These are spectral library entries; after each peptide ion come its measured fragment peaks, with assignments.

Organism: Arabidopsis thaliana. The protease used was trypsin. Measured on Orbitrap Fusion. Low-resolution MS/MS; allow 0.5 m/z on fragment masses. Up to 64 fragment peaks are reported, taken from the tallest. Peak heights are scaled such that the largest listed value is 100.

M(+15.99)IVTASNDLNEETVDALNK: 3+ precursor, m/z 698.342
129.09 | 36 y1-18
173.00 | 38
187.07 | 26
227.19 | 35
228.22 | 74
233.10 | 31 a2
244.09 | 34
261.09 | 67 y2 or b2
262.07 | 30
279.23 | 31
296.02 | 35
311.27 | 28
329.23 | 41
361.10 | 34
424.95 | 29 b8^2
431.46 | 26
458.37 | 27
473.46 | 28
514.44 | 38
515.31 | 33
520.82 | 35
532.22 | 35 b5
560.34 | 70 y5
561.44 | 27 y5 isotope
576.32 | 32
581.37 | 29
585.30 | 27
588.09 | 45
593.42 | 38
611.47 | 28
614.02 | 92
626.59 | 29
659.39 | 59 y6
671.41 | 37
680.39 | 35
682.49 | 36
689.21 | 52
708.31 | 49
740.28 | 26
748.53 | 39
760.49 | 89 y7
796.69 | 32
797.48 | 31
838.46 | 44
839.37 | 40
845.55 | 44
846.72 | 32
848.40 | 85 b8
849.40 | 36 b8 isotope
869.57 | 30
889.56 | 55 y8
890.45 | 42
919.79 | 27
953.52 | 100
954.52 | 68
961.59 | 32 b9
1000.41 | 29
1018.56 | 44 y9
1066.55 | 46
1067.42 | 60
1132.63 | 48 y10
1133.55 | 38 y10 isotope
1167.61 | 51
1168.57 | 50
Match probability: 0.99